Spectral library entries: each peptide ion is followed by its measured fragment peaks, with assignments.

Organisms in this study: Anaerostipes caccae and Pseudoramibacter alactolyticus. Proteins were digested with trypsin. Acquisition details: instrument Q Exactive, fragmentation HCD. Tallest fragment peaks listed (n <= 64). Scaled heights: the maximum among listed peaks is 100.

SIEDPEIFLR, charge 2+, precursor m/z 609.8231
86.097 94 imm. L/I
87.056 7
102.055 10 imm. E
104.053 8
110.071 17
120.081 38 imm. F
128.107 4
129.102 21
130.086 5
133.042 4
136.076 14
143.118 6
147.113 8
155.081 6
155.117 3
157.133 4
159.076 3
159.113 4
171.077 3
171.112 3
173.092 3
173.128 100 a2
175.119 9 y1
183.077 3
187.071 4
187.108 5
187.144 4
197.129 3
199.108 3 int(PE-CO)
201.087 3
201.123 27 b2
213.089 3 int(DP)
215.139 4
217.137 5
221.084 4
227.102 6 int(PE)
228.134 5
230.148 3
239.095 3
242.150 4
249.123 4
268.165 4
276.157 3
340.185 3 int(PEI)
355.070 15
376.253 3
387.727 8 y6++
391.181 4
435.268 7 y3
453.159 3
548.356 10 y4
575.298 3
656.408 3
677.389 5 y5
691.390 3
738.290 3
774.451 61 y6
802.421 3
889.484 12 y7
890.468 3
949.493 3
977.499 3
1000.497 4 y8-H2O
1018.517 24 y8
Match probability: 0.99

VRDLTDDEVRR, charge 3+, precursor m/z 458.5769
101.071 6
102.055 16 imm. E
110.072 20
112.087 28 imm. R-NH3
113.072 6
115.087 12
120.081 9
129.103 44
130.087 10
136.076 17
142.098 6
143.118 10
147.113 16
152.070 9
158.093 8 y1-NH3
175.119 68 y1
183.113 6
197.129 8
201.124 16
215.648 86 y3++
218.150 5
228.650 10
239.150 33 b2-NH3
241.640 10
245.077 6 int(DE)
256.177 11 b2
271.164 15 y4-H2O++
271.658 10 y4-NH3++
274.188 12
280.170 93 y4++
314.194 9 y2-NH3
329.173 8 y5-NH3++
337.683 100 y5++
354.177 7 b3-NH3
371.204 29 b3
395.198 9 y6++
413.264 20 y3-NH3
419.879 9
436.758 8
443.903 14
445.716 11 y7++
446.224 6
449.749 7
452.571 9 precursor-H2O+++
452.902 19 precursor-NH3+++
484.294 17
494.243 6
502.264 20 y8++
542.307 7 y4-NH3
559.778 37 y9++
567.318 7
585.334 7 b5
600.305 13 b10++
601.298 5
608.304 7
609.307 30
628.373 8
629.314 16 y10-NH3++
657.337 15 y5-NH3
700.365 60 b6
772.352 5 y6-NH3
815.391 50 b7
916.436 7 a8
944.435 23 b8
Match probability: 0.99